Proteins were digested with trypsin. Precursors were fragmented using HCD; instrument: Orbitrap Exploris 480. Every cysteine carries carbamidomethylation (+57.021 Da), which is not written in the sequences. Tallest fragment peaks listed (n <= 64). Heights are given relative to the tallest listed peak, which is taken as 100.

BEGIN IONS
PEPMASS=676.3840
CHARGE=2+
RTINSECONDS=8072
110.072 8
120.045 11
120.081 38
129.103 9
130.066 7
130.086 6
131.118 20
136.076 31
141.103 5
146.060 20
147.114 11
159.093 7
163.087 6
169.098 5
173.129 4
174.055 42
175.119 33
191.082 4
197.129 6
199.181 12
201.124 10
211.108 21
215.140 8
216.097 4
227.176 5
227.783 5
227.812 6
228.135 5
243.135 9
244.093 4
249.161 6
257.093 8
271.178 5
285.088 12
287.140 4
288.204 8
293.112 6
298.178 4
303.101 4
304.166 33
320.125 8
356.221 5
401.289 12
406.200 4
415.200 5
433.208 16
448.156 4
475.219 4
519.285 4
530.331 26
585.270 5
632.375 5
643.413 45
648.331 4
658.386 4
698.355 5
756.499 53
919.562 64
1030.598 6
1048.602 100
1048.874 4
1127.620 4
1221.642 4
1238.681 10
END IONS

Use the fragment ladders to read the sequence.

Precursor (2+) at m/z 676.3840: neutral mass 1350.753 Da.

y ions: C-terminus first, starting mass water plus a proton (19.018):
y1 175.119: +156.101 = R
y2 288.204: +113.085 = L/I
y3 401.289: +113.085 = L/I
y4 530.331: +129.042 = E
y5 643.413: +113.082 = L/I
y6 756.499: +113.086 = L/I
y7 919.562: +163.063 = Y
y8 1048.602: +129.040 = E
y9 1238.681: +190.079 = W(+3.99)
From the last y ion to the intact peptide (MH+): 113.08 = L/I

b series, reading in from the N-terminus, initial value a proton (1.007):
b2 304.166: +303.159 = a gap that could be F + R
b3 433.208: +129.042 = E

LW[+3.9949]EYLLELLR is the matched peptide, and its calculated mass is 1350.755 Da. The mass differences alone cannot distinguish L from I.

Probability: 0.90
Fragment matches:
y1: 175.12
y2: 288.20
y3: 401.29
y4: 530.33
y5: 643.41
y6: 756.50
y7: 919.56
y8: 1048.60
y9: 1238.68
b2: 304.17
b3: 433.21
y2-NH3: 271.18
y8-H2O: 1030.60
y9-NH3: 1221.64
b3-H2O: 415.20
internal LL-CO: 199.18
internal LE-CO: 215.14
internal LL: 227.18
internal LE: 243.14
internal EY: 293.11
internal W[+3.9949]E: 320.13
internal LLE: 356.22
internal EYL: 406.20
internal EYLL: 519.29
Imm-Y: 136.08
Imm-W: 159.09